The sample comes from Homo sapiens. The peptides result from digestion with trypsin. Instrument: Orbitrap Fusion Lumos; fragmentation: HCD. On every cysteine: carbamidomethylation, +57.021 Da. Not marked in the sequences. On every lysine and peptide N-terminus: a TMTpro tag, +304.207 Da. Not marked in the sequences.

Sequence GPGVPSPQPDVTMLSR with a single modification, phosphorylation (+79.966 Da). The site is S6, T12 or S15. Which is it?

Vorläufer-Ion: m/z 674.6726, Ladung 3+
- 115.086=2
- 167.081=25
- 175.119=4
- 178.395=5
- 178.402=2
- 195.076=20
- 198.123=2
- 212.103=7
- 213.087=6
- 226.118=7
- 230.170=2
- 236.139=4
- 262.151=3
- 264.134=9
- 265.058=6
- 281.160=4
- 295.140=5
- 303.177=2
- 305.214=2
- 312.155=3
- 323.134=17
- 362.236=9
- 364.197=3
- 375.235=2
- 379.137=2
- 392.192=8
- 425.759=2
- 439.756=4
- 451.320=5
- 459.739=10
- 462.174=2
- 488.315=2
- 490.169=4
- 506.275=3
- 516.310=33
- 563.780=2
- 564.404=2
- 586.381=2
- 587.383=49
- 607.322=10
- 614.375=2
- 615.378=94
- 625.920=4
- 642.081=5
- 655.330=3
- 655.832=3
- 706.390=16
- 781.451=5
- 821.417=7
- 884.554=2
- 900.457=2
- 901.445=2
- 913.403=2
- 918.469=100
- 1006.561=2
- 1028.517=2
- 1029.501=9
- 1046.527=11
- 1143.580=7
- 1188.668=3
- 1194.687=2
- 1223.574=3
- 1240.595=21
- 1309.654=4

S6 is the site: GPGVPS(+79.97)PQPDVTMLSR. For y6 at 706.390, y8 at 918.469 and y9 at 1046.527, S6 gives a match and placement on T12 gives none. The observation of y6 at 706.390, y8 at 918.469 and y9 at 1046.527 is consistent with S6 and inconsistent with S15.

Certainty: firm
Peak assignments: {"y1 +R": 175.12, "y2 +S": 262.15, "y3 +L": 375.24, "y4 +M": 506.28, "y5 +T": 607.32, "y6 +V": 706.39, "y7 +D": 821.42, "y8 +P": 918.47, "y8++": 459.74, "y9 +Q": 1046.53, "y10 +P": 1143.58, "b1 +G": 362.24, "b3 +PG": 516.31, "b4 +V": 615.38, "y8-H2O": 900.46, "y8-NH3": 901.45, "y9-H2O": 1028.52, "y9-NH3": 1029.50, "y10-NH3++": 563.78, "y12-H3PO4": 1309.65, "y12-H3PO4++": 655.33, "b6-H3PO4": 781.45, "b8-H3PO4": 1006.56, "a3": 488.32, "a4": 587.38, "internal PQ-CO": 198.12, "internal PD": 213.09, "internal PQ": 226.12, "internal PS(+79.97)": 265.06, "internal PDV": 312.16, "internal PS(+79.97)PQ": 490.17, "whole tag": 305.21, "y12-H3PO4++ isotope": 655.83}